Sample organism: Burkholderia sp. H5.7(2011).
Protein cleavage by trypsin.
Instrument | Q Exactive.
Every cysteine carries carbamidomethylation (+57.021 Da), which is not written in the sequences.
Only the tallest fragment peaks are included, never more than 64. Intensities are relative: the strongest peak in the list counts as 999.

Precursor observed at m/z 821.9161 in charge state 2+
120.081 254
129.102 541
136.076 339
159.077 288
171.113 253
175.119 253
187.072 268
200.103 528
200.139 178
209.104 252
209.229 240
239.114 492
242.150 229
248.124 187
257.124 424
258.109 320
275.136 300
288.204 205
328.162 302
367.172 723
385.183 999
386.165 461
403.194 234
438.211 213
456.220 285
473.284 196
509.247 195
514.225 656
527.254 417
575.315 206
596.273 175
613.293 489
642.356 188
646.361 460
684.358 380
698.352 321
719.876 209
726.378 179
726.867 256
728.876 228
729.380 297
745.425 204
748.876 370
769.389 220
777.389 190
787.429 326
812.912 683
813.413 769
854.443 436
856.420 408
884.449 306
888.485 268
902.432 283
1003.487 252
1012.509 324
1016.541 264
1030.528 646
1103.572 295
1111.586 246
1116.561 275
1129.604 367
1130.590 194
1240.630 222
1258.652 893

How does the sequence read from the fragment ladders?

With m/z 821.9161 and charge 2+, the precursor has a neutral mass of 1641.818 Da.

The y-ion series, read from the C-terminus, with a start of 19.018 (water plus a proton):
y? 248.124: +229.106 = possibly Q + T (order not shown)
y? 385.183: +137.059 = H
y? 456.220: +71.037 = A
y? 527.254: +71.034 = A
y? 902.432: +375.178 = an unassigned stretch
y? 1030.528: +128.096 = K
y? 1129.604: +99.076 = V
Step from the final y ion to the whole peptide (MH+): 513.22 = an unassigned stretch

From the N-terminus, the b series, with one proton (1.007) as its origin:
b? 187.072: +186.065 = possibly W, or A + D, or E + G (order not shown)
b? 258.109: +71.037 = A
b? 386.165: +128.056 = Q
b? 514.225: +128.060 = Q
b? 613.293: +99.068 = V
b? 856.420: +243.127 = possibly D + K, or R + S (order not shown)
b? 1003.487: +147.067 = F
b? 1116.561: +113.074 = L/I
b? 1258.652: +142.091 = a gap consistent with A + A

b 856.420 plus y 902.432 differs from the neutral mass plus two protons by 115.02 = D

These singly charged ions give only part of the sequence: [gap 186.065]AQQVKDFLAAH[gap 229.106]. L = Leu or Ile.

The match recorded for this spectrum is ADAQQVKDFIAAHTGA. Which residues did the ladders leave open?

186.065: AD, 186.064 by calculation
229.106: TGA, 229.106 by calculation
The peptide's calculated mass is 1641.811 Da.

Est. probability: 99%
Peak identities: y3 +TGA (248.124); y4 +H (385.183); y5 +A (456.220); y6 +A (527.254); y9 +DFI (902.432); y10 +K (1030.528); y11 +V (1129.604); y14++ +AQQ (728.876); b2 +AD (187.072); b3 +A (258.109); b4 +Q (386.165); b5 +Q (514.225); b6 +V (613.293); b8 +KD (856.420); b9 +F (1003.487); b10 +I (1116.561); b12 +AA (1258.652); b13++ +H (698.352); b14++ +T (748.876); b15++ +G (777.389); y4-H2O (367.172); y5-H2O (438.211); y6-H2O (509.247); y8-H2O (769.389); y10-H2O (1012.509); y11-H2O (1111.586); y13-H2O++ (684.358); y14-H2O++ (719.876); b6-NH3 (596.273); b12-H2O (1240.630); a2 (159.077); precursor-H2O++ (812.912); precursor-NH3++ (813.413); internal AQ (200.103); internal AH (209.104); internal HT (239.114); internal QQ (257.124); internal AQQ (328.162); F immonium (120.081); y14++ isotope (729.380)